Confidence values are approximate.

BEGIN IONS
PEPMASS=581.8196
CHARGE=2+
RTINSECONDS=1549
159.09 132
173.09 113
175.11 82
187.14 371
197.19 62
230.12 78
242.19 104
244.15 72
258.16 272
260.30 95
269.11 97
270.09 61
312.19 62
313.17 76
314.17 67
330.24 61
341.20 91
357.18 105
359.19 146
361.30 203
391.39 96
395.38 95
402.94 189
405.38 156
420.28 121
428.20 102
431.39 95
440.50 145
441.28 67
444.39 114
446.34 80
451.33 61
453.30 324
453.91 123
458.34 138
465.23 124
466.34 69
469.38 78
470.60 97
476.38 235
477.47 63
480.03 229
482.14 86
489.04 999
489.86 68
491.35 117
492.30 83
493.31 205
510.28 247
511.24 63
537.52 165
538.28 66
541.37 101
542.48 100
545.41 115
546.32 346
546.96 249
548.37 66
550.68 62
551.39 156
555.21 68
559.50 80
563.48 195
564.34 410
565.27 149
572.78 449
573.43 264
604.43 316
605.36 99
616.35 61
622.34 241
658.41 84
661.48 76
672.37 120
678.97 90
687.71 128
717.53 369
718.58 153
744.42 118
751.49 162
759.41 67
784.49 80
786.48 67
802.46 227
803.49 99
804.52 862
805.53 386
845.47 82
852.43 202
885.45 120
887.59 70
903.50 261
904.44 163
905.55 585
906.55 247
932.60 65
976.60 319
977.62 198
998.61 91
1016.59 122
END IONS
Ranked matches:
  ADATSLKDTIK - high
PTMs: none
Precursor mass error: +0.5 ppm
Intensity explained: 56%
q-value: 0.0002
Observed mass: 1161.625 Da
Stretches of unproven order: none
Peak identities: {"y9²⁺": 489.04, "y7": 804.52, "y8": 905.55, "precursor-H2O²⁺": 572.78, "y7+i": 805.53, "b2": 187.14, "y6": 717.53, "y10²⁺": 546.32, "y8²⁺": 453.30, "y9": 976.60, "y5": 604.43, "b3": 258.16, "b9": 903.50, "y8+i": 906.55, "y4": 476.38, "b8": 802.46, "y3": 361.30, "y9+i": 977.62, "y7²⁺": 402.94, "b9+i": 904.44, "y6+i": 718.58, "b4": 359.19, "y4-H2O": 458.34, "a2": 159.09, "b10": 1016.59, "b9-H2O": 885.45, "b5-H2O": 428.20, "b6-H2O": 541.37, "y5+i": 605.36, "b8+i": 803.49, "y2": 260.30, "b10-H2O": 998.61, "b4-H2O": 341.20, "b5": 446.34, "b8-H2O": 784.49, "a3": 230.12, "y8-H2O": 887.59, "y7-H2O": 786.48, "y4+i": 477.47}

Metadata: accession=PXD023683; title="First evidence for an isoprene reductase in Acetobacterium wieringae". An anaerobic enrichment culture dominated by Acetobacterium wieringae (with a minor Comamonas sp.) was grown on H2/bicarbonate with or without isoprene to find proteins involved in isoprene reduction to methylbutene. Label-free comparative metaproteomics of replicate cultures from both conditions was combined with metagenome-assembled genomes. The sample: organism: enrichment culture (Acetobacterium wieringae and Comamonas sp.); material: cells; medium: H2/bicarbonate minimal medium; treatment: no isoprene; time: 10 days. Peptides were produced with trypsin as the protease. Spectra from Orbitrap Fusion Lumos, fragmentation method HCD. Fragments were measured at unit resolution, so match them within 0.5 m/z.